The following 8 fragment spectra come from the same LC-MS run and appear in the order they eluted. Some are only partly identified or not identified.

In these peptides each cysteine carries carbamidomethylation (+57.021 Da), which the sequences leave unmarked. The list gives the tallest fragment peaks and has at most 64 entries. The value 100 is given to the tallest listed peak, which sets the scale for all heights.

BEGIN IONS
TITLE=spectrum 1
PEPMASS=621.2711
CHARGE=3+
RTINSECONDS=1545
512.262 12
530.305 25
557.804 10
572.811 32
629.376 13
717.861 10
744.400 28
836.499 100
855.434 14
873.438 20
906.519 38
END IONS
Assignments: 530.305 is y4 | 629.376 is y5 +V | 744.400 is y6 +D | 873.438 is y7 +E | 855.434 is y7-H2O
Assignment: SKS(+79.97)M(+15.99)SDVSAEDVQNLR [very weak]; else SKSM(+15.99)S(+79.97)DVSAEDVQNLR [very weak]; else S(+79.97)KSM(+15.99)SDVSAEDVQNLR [very weak]; else SKSM(+15.99)SDVS(+79.97)AEDVQNLR [very weak]
The site of the modification is ambiguous.

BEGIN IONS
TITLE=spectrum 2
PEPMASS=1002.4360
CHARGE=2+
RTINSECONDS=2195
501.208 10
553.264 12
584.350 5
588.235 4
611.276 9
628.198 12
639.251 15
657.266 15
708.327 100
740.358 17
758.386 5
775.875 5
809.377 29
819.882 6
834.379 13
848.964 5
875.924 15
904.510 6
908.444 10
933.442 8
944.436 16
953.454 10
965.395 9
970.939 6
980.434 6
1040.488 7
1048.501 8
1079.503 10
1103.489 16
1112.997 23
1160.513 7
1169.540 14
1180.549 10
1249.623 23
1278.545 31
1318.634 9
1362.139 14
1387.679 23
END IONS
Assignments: 611.276 is y6 | 708.327 is y7 +P | 809.377 is y8 +T | 908.444 is y9 +V | 1249.623 is y12 +PLM | 501.208 is b4 | 588.235 is b5 +S | 1318.634 is y13-H3PO4 | 657.266 is b6-H3PO4 | 775.875 is b15-H3PO4^2 | 553.264 is PPSAEA internal
Assignment: FHDTSS(+79.97)PLMVTPPSAEAH [strong]
Elemental formula: C84H127N22O31PS; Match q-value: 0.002

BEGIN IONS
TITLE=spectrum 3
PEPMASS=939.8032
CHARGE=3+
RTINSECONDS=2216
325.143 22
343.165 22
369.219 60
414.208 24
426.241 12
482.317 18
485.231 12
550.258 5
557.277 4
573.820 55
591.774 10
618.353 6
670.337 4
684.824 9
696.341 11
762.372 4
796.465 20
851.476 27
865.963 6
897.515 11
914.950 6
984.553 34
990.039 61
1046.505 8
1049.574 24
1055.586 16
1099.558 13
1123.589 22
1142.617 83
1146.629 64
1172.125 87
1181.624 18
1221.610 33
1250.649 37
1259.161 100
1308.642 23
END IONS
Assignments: 369.219 is y3 +PPR | 482.317 is y4 +I | 796.465 is y7 +SNI | 897.515 is y8 +T | 984.553 is y9 +S | 1055.586 is y10 +A | 1142.617 is y11 +S | 990.039 is y20^2 | 670.337 is b7 | 1123.589 is y23-H3PO4^2 | 1172.125 is y24-H3PO4^2 | 1259.161 is y26-H3PO4^2
Assignment: TVSSPPTS(+79.97)PRPGSAATVSASTSNIIPPR selected as M+2 [strong]
Elemental formula: C116H196N35O44P; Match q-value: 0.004

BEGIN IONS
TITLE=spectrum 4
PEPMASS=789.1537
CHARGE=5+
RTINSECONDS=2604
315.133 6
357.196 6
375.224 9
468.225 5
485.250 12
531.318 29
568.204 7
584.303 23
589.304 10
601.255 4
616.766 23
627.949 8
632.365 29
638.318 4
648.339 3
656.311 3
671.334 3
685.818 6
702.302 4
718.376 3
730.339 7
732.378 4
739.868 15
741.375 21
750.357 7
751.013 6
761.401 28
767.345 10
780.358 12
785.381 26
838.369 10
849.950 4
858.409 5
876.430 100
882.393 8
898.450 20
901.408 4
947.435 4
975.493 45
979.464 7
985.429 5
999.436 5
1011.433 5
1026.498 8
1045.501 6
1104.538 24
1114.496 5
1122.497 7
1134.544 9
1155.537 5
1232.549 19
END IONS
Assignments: 375.224 is y3 +EVK | 531.318 is y5 +GV | 632.365 is y6 +T | 761.401 is y7 +E | 876.430 is y8 +D | 975.493 is y9 +V | 1104.538 is y10 +E | 584.303 is b6 | 671.334 is b7 +S | 785.381 is b8 +N | 898.450 is b9 +I | 858.409 is y8-H2O | 1122.497 is y20-H3PO4^2
Assignment: VQGEAVSNIQENTQTPTVQEES(+79.97)EEEEVDETGVEVK selected as M+1 [very weak]; else VQGEAVSNIQENTQT(+79.97)PTVQEESEEEEVDETGVEVK selected as M+1 [very weak]; else VQGEAVSNIQENTQTPT(+79.97)VQEESEEEEVDETGVEVK selected as M+1 [very weak]; else VQGEAVSNIQENT(+79.97)QTPTVQEESEEEEVDETGVEVK selected as M+1 [very weak]
The site of the modification is ambiguous.

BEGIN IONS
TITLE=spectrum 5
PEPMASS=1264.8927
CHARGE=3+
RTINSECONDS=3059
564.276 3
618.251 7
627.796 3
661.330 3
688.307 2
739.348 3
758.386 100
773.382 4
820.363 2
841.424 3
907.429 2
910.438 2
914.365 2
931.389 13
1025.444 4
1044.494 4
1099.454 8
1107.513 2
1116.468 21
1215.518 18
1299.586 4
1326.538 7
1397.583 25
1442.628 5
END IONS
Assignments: 564.276 is y4 | 661.330 is y5 +P | 758.386 is y6 +P | 688.307 is b7 | 931.389 is b10 +DGA | 1116.468 is b12 +GQ | 1442.628 is b16 | 841.424 is y7-H3PO4 | 1044.494 is y20-H3PO4^2 | 914.365 is b10-NH3 | 618.251 is PGNAYD internal
Assignment: GQPGNAYDGAGQPSAAYLSM(+15.99)SQGAVANANST(+79.97)PPPYER selected as M+2 [moderate]; else GQPGNAYDGAGQPSAAYLSM(+15.99)SQGAVANANS(+79.97)TPPPYER selected as M+2 [very weak]; else GQPGNAYDGAGQPSAAYLS(+79.97)M(+15.99)SQGAVANANSTPPPYER selected as M+2 [very weak]; else GQPGNAYDGAGQPSAAYLSM(+15.99)S(+79.97)QGAVANANSTPPPYER selected as M+2 [very weak]
The site of the modification is ambiguous.

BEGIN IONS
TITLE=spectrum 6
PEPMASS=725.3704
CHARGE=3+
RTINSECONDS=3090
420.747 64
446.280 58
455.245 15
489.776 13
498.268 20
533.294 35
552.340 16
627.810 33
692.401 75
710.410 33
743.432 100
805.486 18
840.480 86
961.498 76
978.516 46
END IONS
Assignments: 533.294 is y5 | 743.432 is y7 +PL | 840.480 is y8 +P | 420.747 is y8^2 | 552.340 is b5 | 710.410 is b7 +GT | 692.401 is b7-H2O | 805.486 is b8-H2O
Assignment: PLVLEGTIEQSS(+79.97)PPLSPTTK [moderate]; else PLVLEGTIEQS(+79.97)SPPLSPTTK [very weak]
The site of the modification is ambiguous.

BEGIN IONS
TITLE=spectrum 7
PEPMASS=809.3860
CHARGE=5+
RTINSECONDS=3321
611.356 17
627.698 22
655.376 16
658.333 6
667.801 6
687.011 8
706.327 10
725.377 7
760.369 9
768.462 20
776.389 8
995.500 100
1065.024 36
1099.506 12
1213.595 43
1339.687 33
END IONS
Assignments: 655.376 is y6 | 768.462 is y7 +I | 1339.687 is y12 | 995.500 is y18^2 | 658.333 is b13^2
Assignment: SVVSDLEADDVKGSVPLSSS(+79.97)PPATHFPDETEITNPVPK selected as M+1 [very weak]; else SVVSDLEADDVKGS(+79.97)VPLSSSPPATHFPDETEITNPVPK selected as M+1 [very weak]; else SVVSDLEADDVKGSVPLS(+79.97)SSPPATHFPDETEITNPVPK selected as M+1 [very weak]; else SVVS(+79.97)DLEADDVKGSVPLSSSPPATHFPDETEITNPVPK selected as M+1 [very weak]
The site of the modification is ambiguous.

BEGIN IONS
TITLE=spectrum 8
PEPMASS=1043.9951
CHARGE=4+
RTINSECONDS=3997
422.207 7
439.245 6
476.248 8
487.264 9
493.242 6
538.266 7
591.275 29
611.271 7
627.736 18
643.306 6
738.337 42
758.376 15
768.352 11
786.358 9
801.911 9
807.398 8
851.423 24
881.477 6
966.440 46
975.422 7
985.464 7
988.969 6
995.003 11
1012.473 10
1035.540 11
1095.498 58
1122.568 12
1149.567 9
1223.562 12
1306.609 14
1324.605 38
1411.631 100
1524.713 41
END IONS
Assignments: 476.248 is y4 | 591.275 is y5 +D | 738.337 is y6 +F | 851.423 is y7 +L | 966.440 is y8 +D | 1095.498 is y9 +E | 1223.562 is y10 +Q | 1324.605 is y11 +T | 1411.631 is y12 +S | 1524.713 is y13 +L | 1306.609 is y22^2 | 786.358 is b7 | 768.352 is b7-H2O
Assignment: EQLSAQELM(+15.99)ESGLQIQKS(+79.97)PEPEVLSTQEDLFDQSNK selected as M+1 [strong]
Elemental formula: C173H280N45O70PS; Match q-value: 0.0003

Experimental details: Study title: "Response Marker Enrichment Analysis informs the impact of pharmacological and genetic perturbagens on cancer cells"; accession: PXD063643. This one is from Homo sapiens. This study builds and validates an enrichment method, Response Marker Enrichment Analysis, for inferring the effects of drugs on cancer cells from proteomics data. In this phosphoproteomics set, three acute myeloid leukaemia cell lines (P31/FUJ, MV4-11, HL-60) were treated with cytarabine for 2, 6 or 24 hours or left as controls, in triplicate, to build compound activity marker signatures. The sample: strain: P31/FUJ; material: acute myeloid leukaemia cell line cells; health: acute myeloid leukaemia; treatment: cytarabine; dose: 2 µM; time: 6 h; extract: phosphopeptide enrichment (TiO2). Proteolysis: trypsin. Instrument for these spectra: Q Exactive.